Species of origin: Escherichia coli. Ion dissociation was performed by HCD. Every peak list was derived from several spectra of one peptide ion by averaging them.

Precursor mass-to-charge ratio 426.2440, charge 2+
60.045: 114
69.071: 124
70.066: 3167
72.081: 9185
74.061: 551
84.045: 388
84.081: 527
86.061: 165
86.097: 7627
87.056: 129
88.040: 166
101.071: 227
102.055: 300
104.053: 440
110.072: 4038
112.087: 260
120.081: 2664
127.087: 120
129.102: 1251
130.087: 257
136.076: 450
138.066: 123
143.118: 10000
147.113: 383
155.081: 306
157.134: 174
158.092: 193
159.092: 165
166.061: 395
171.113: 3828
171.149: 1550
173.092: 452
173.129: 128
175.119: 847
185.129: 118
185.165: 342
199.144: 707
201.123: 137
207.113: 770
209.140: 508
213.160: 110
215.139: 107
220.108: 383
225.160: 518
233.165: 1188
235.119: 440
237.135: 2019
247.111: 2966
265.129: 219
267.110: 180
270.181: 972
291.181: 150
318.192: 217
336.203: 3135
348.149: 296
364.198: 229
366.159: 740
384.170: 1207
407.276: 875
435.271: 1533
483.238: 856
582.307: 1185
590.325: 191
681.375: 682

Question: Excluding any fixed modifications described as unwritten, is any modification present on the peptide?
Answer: Nope.

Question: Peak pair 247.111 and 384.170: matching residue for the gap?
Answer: The observed gap, 137.059, agrees with the residue mass of histidine (H), 137.059.

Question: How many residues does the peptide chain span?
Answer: The peptide has 8 residues.

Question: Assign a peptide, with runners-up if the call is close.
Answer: GLVVVHPM
How sure: 99%
Lower-ranked matches: none in contention

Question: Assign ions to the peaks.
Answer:
70.066: imm P
72.081: imm V
86.097: imm L/I
104.053: imm M
110.072: imm H
143.118: a2
171.113: b2
171.149: internal-VV-CO
185.165: internal-LV-CO
199.144: internal-VV
209.140: internal-VH-CO
213.160: internal-LV
235.119: internal-HP
237.135: internal-VH
247.111: y2
270.181: b3
336.203: internal-VVH
366.159: y3-H2O
384.170: y3
435.271: internal-VVVH
483.238: y4
582.307: y5
681.375: y6

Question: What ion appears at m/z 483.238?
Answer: For m/z 483.238, the assignment is y4: the last 4 residues (VHPM), charge 1+.